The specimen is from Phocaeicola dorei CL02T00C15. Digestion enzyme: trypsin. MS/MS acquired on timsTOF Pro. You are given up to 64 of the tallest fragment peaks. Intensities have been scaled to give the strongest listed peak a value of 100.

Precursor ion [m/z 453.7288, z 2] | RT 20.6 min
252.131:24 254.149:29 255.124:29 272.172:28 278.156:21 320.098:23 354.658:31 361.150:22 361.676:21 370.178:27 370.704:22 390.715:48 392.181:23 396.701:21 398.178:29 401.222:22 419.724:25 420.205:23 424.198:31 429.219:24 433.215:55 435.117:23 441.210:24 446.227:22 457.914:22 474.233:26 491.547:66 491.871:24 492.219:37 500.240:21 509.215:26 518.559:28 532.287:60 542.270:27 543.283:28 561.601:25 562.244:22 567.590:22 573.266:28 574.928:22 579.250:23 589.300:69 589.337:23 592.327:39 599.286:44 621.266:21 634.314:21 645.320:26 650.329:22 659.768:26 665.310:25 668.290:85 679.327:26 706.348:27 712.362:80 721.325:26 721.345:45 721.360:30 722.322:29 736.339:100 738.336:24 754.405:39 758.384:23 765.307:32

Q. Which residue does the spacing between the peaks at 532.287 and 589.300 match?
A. Gap: 57.013 | Match: glycine (G) | Residue mass: 57.021

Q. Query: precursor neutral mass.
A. The m/z less the proton mass (1.00728), all multiplied by 2, is 905.443 Da.

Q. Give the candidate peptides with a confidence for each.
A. GIM(+15.99)GVGSNR
ID confidence: high

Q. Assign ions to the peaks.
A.
254.149	b3-CH4SO
433.215	y4
474.233	b5
532.287	y5
589.300	y6
736.339	y7

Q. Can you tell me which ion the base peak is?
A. m/z 736.339 corresponds to y7, i.e. the last 7 residues (MGVGSNR), charge 1+.